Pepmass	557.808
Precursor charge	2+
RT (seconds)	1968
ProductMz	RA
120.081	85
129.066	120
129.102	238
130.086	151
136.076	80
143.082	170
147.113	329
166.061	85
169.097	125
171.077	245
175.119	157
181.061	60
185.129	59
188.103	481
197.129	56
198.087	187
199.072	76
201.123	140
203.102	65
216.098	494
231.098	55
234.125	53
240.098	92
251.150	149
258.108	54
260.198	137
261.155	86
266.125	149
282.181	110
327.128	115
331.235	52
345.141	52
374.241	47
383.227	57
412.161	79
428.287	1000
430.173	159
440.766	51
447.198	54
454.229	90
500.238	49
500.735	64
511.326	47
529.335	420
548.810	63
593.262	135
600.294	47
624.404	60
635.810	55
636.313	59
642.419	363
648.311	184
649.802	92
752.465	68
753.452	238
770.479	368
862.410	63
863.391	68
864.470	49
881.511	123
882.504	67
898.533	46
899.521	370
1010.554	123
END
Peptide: NTQ(deam)QLTPAIK - 99%
Mods: deamidation on Q3
Chemical formula: C48H83N13O17
Calculated monoisotopic mass: 1113.6030 Da
Share of listed intensity explained: 64%
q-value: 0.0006
Assigned peaks: y1 at 147.113, y2 at 260.198, y3 at 331.235, y4 at 428.287, y5 at 529.335, y6 at 642.419, y7 at 770.479, y8 at 899.521, b2 at 216.098, b3 at 345.141, y1-H2O at 129.102, y1-NH3 at 130.086, y5-H2O at 511.326, y6-H2O at 624.404, y7-H2O at 752.465, y7-NH3 at 753.452, y8-H2O at 881.511, b2-H2O at 198.087, b2-NH3 at 199.072, b3-H2O at 327.128, a2 at 188.103, int(PA) at 169.097, int(AI) at 185.129, int(TQ(deam)-CO) at 203.102, int(TQ(deam)) at 231.098, int(Q(deam)Q) at 258.108, int(PAI) at 282.181, int(LTPA) at 383.227

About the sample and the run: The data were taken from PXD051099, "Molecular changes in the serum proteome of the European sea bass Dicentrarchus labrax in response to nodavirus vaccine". The sample was prepared from Dicentrarchus labrax. The study characterises the serum proteome of European sea bass by shotgun proteomics and compares serum from fish vaccinated against red-spotted grouper nervous necrosis nodavirus (RGNNV) with serum from unvaccinated fish. Recorded for this sample: material: blood serum. Enzymatic digestion was performed using trypsin. Instrument of acquisition: Orbitrap Exploris 480.